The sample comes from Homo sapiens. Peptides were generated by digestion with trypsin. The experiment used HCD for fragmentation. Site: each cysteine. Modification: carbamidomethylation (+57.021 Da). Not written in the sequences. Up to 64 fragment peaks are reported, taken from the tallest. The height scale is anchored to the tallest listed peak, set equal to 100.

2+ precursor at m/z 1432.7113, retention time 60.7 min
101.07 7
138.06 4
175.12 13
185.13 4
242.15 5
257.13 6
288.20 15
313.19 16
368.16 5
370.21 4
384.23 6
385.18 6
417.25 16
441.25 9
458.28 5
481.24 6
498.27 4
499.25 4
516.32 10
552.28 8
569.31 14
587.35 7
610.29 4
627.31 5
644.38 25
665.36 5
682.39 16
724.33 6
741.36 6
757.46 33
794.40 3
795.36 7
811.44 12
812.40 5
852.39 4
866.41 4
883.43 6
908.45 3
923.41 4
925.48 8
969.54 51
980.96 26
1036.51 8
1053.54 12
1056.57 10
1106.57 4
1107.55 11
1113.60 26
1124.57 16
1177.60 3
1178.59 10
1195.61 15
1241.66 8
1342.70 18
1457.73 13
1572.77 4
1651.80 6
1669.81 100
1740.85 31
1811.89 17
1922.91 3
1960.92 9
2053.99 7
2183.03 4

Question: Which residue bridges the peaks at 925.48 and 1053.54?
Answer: The step is 128.06; glutamine (Q) has residue mass 128.06 and matches it.

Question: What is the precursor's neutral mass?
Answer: Mass (neutral) 2863.408 Da, computed as (m/z − 1.00728) × 2.

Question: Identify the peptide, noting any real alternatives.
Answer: ALQAGQLENQAAPDDTQGSPDLGAVELR (prob. 99%)

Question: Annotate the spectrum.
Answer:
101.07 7 imm. Q
138.06 4 unknown
175.12 13 y1
185.13 4 b2
242.15 5 int LQ
257.13 6 int QAG
288.20 15 y2
313.19 16 b3
368.16 5 unknown
370.21 4 int LQAG
384.23 6 b4
385.18 6 int QAGQ
417.25 16 y3
441.25 9 b5
458.28 5 unknown
481.24 6 unknown
498.27 4 unknown
499.25 4 unknown
516.32 10 y4
552.28 8 b6-NH3
569.31 14 b6
587.35 7 y5
610.29 4 unknown
627.31 5 unknown
644.38 25 y6
665.36 5 b7-NH3
682.39 16 b7
724.33 6 unknown
741.36 6 unknown
757.46 33 y7
794.40 3 b8-NH3
795.36 7 unknown
811.44 12 b8
812.40 5 unknown
852.39 4 unknown
866.41 4 unknown
883.43 6 unknown
908.45 3 b9-NH3
923.41 4 unknown
925.48 8 b9
969.54 51 y9
980.96 26 unknown
1036.51 8 b10-NH3
1053.54 12 b10
1056.57 10 y10
1106.57 4 b11-H2O
1107.55 11 b11-NH3
1113.60 26 y11
1124.57 16 b11
1177.60 3 b12-H2O
1178.59 10 b12-NH3
1195.61 15 b12
1241.66 8 y12
1342.70 18 y13
1457.73 13 y14
1572.77 4 y15
1651.80 6 y16-H2O
1669.81 100 y16
1740.85 31 y17
1811.89 17 y18
1922.91 3 y19-NH3
1960.92 9 unknown
2053.99 7 y20
2183.03 4 y21

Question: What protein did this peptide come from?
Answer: Serine/threonine-protein kinase N1 (PKN1, Q16512), residues 187 to 214.

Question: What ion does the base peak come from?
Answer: The identity of the m/z 1669.81 peak is y16: the last 16 residues (PDDTQGSPDLGAVELR), charge 1+.

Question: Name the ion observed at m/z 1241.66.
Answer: m/z 1241.66 is assigned as y12, that is, the last 12 residues (QGSPDLGAVELR), charge 1+.